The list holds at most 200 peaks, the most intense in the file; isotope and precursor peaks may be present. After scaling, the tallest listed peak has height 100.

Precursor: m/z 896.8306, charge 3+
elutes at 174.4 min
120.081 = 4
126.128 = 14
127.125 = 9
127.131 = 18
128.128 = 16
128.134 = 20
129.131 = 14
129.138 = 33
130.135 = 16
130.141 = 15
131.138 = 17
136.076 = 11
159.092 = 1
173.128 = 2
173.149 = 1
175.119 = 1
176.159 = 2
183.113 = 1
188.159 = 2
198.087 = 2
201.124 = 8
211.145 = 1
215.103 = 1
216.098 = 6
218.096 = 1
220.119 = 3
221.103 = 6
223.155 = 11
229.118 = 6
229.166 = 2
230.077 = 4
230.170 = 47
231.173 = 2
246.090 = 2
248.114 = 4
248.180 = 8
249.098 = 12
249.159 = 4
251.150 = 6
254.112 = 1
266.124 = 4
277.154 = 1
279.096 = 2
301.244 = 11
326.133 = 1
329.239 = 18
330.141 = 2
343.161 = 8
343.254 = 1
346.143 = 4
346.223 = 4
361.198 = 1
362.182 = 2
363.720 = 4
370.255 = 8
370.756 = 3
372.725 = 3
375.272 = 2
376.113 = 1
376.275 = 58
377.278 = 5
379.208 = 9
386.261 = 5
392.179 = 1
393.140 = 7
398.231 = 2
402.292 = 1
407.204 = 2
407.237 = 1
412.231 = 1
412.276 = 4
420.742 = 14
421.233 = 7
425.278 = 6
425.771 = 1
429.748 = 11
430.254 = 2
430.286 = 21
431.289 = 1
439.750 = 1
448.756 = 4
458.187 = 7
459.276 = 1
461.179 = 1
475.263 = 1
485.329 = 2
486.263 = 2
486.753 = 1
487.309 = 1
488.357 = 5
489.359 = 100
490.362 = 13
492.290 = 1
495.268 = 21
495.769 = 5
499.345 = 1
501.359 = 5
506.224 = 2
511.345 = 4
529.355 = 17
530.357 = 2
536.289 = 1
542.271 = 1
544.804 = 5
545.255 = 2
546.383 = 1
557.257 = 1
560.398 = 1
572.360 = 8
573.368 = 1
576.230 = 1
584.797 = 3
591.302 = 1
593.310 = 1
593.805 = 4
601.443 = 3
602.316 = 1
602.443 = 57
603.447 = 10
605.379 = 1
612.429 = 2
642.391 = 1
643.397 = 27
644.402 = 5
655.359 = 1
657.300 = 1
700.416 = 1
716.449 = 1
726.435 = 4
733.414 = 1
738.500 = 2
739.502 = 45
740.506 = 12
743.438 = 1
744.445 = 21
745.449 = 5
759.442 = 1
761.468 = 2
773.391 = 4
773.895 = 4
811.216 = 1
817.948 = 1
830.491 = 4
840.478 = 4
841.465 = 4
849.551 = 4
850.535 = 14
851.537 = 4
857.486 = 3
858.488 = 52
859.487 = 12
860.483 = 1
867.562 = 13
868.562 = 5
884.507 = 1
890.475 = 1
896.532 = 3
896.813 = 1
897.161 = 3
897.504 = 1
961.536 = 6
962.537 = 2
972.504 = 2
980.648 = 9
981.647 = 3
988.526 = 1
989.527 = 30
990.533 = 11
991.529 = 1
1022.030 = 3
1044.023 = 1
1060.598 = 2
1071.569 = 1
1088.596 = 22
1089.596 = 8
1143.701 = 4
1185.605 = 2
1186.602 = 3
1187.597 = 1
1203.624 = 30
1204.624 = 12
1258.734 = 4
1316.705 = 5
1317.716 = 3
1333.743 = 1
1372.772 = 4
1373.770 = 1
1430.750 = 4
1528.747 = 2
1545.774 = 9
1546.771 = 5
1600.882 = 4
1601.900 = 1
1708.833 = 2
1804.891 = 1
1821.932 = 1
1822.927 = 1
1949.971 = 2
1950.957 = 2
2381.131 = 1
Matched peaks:
126.128: reporter ion
127.125: reporter ion
127.131: reporter ion
128.128: reporter ion
128.134: reporter ion
129.131: reporter ion
129.138: reporter ion
130.135: reporter ion
130.141: reporter ion
131.138: reporter ion
136.076: imm(Y)
173.128: internal TV-CO
183.113: internal TV-H2O
198.087: internal NT-H2O
201.124: internal TV
215.103: internal VD
216.098: internal NT
218.096: internal NM-CO
223.155: internal HI-CO
229.118: internal DL
230.077: internal ND
230.170: cleaved tag
231.173: cleaved tag iso1
246.090: internal NM
249.159: internal YL-CO
251.150: internal HI
266.124: internal QH
277.154: internal YL
279.096: internal DY
301.244: a1
329.239: b1
330.141: internal NTN
343.161: internal DLN
346.143: internal MVD
370.255: y4²⁺
370.756: y4²⁺ iso1
376.275: y1
377.278: y1 iso1
379.208: internal LQH
392.179: internal DYL
393.140: internal NDY
402.292: a2
412.276: b2-H2O
425.771: y5-NH3²⁺
430.286: b2
431.289: b2 iso1
458.187: internal DLND
461.179: internal NTNM
489.359: y2
490.362: y2 iso1
492.290: internal LQHI
501.359: a3
506.224: internal LNDY
511.345: b3-H2O
529.355: b3
530.357: b3 iso1
542.271: internal YLQH
572.360: y7²⁺
602.443: y3
603.447: y3 iso1
643.397: b4
644.402: b4 iso1
716.449: a5
726.435: b5-H2O
739.502: y4
740.506: y4 iso1
743.438: y10²⁺
744.445: b5
745.449: b5 iso1
830.491: a6
840.478: b6-H2O
841.465: b6-NH3
850.535: y5-NH3
851.537: y5-NH3 iso1
858.488: b6
859.487: b6 iso1
860.483: b6 iso2
867.562: y5
868.562: y5 iso1
961.536: a7
962.537: a7 iso1
972.504: b7-NH3
980.648: y6
981.647: y6 iso1
989.527: b7
990.533: b7 iso1
991.529: b7 iso2
1044.023: b16²⁺
1060.598: a8
1071.569: b8-NH3
1088.596: b8
1089.596: b8 iso1
1143.701: y7
1185.605: b9-H2O
1186.602: b9-NH3
1187.597: b9-NH3 iso1
1203.624: b9
1204.624: b9 iso1
1258.734: y8
1316.705: b10
1317.716: b10 iso1
1372.772: y9
1373.770: y9 iso1
1430.750: b11
1528.747: b12-NH3
1545.774: b12
1546.771: b12 iso1
1600.882: y11
1708.833: b13
1804.891: b14-NH3
1821.932: b14
1822.927: b14 iso1
1949.971: b15
Call: (tmt)-VTVNTNMVDLNDYLQHILK(tmt) (very strong)
Modifications: a TMT 6/10/11-plex tag on the N-terminus and a TMT 6/10/11-plex tag on K19
Monoisotopic mass: 2687.4722 Da
Mass error: -0.8 ppm
Explained intensity: 82%
Protein: Coatomer subunit beta (COPB1, P53618)
Organism: Homo sapiens
Observed mass: 2687.470 Da
Order not shown by the fragments: none

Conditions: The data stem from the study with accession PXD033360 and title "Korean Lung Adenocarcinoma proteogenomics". organism=Homo sapiens. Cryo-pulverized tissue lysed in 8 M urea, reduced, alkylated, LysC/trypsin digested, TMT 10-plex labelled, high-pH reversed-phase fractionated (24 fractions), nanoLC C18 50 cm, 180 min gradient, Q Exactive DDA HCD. Sample conditions: material: lung tissue; clinical group: never-smoker lung adenocarcinoma without EGFR or ALK alteration; extract: tryptic peptides, high-pH reversed-phase fraction, global proteome; fraction: 1. Protease used: trypsin. The fragmentation method was HCD, and the measurements were made on Q Exactive.